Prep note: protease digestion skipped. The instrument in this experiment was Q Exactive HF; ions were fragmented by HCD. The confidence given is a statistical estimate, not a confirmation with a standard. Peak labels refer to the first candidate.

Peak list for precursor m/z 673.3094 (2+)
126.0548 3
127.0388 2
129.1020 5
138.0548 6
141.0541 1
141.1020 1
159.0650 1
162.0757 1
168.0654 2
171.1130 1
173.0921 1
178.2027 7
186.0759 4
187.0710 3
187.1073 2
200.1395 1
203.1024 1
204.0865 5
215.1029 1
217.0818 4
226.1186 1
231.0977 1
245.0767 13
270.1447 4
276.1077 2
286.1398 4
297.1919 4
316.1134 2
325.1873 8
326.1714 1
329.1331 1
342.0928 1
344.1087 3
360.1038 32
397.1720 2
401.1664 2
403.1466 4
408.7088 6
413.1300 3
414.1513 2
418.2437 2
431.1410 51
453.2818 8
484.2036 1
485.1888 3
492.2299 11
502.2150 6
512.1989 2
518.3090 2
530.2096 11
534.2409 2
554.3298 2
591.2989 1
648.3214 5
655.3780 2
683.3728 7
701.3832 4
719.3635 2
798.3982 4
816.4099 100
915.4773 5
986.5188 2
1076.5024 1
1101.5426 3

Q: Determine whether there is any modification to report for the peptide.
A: No, nothing to report.

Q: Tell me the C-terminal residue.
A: D, that is, aspartate.

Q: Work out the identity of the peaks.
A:
816.4099 y8
431.1410 b4
360.1038 b3
245.0767 b2
492.2299 y4
530.2096 b5
453.2818 internal PAGVK
325.1873 internal VPAG
502.2150 a5
408.7088 y8^2
648.3214 y6
915.4773 y9
798.3982 y8-H2O
217.0818 a2
403.1466 a4
286.1398 internal DAV
413.1300 b4-H2O
187.0710 internal DA
1101.5426 y11
986.5188 y10
512.1989 b5-H2O
554.3298 internal PAGVKT
719.3635 y7
316.1134 internal EDA
342.0928 b3-H2O
591.2989 y5
231.0977 internal TE
203.1024 internal TE-CO
226.1186 internal PAG
171.1130 internal AV

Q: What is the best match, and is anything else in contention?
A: DEDAVPAGVKTED (99%)

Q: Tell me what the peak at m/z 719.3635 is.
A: m/z 719.3635 represents y7, namely the last 7 residues (AGVKTED), charge 1+.

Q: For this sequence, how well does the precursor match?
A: m/z calculated: 673.3095. Resulting error: -0.2 ppm.

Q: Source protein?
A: Plastocyanin, chloroplastic (PETE, Q9SXW9), residues 113 to 125.